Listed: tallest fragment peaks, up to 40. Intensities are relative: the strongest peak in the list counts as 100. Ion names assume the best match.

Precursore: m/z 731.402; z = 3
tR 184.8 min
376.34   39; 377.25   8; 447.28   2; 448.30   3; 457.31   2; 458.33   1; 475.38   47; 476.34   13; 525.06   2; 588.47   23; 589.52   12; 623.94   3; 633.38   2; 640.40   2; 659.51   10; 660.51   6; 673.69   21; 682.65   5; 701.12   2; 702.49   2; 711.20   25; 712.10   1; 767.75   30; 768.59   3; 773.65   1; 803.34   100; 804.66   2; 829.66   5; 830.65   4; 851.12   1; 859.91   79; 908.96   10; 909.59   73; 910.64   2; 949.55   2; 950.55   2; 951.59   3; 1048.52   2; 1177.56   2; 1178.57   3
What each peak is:
376.34 → y1
377.25 → y1 iso1
457.31 → y2-18
475.38 → y2
476.34 → y2 iso1
588.47 → y3
623.94 → b10-18^2+
659.51 → y4
673.69 → b11-18^2+
682.65 → b11^2+
711.20 → b12^2+
767.75 → b13^2+
803.34 → b14^2+
829.66 → y6
859.91 → b15^2+
908.96 → b16^2+
949.55 → b7
1048.52 → b8
1177.56 → b9
Interpretation: (+229.16)-GEDEAAM(+15.99)VESVGLALVK(+229.16)
Confidence: 0.99
Close rivals: -
Modified residues: a TMT 6/10/11-plex tag on the N-terminus, oxidation on M7 and a TMT 6/10/11-plex tag on K17; Chemical formula: C89[13C]8H164N20[15N]2O32S; Intensity explained: 77%; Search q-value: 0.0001; Protein match: Bifunctional UDP-N-acetylglucosamine 2-epimerase/N-acetylmannosamine kinase (GNE, Q9Y223); Species: Homo sapiens; Precursor neutral mass: 2191.184 Da

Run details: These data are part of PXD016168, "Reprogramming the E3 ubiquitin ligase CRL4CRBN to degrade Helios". The biological source of the sample is Homo sapiens. Experimental condition: run type: fraction series; strain: Jurkat; material: cells; health: T-cell acute lymphoblastic leukemia cell line; time: 4 hours; tmt channels: vehicle (DMSO) x3, ALV1 1 µM, ALV2 1 µM; fraction: 14. enzyme=trypsin. Mass spectrometer Orbitrap Fusion Lumos, fragmentation CID. Fragment masses are of low resolution, good to about 0.5 m/z.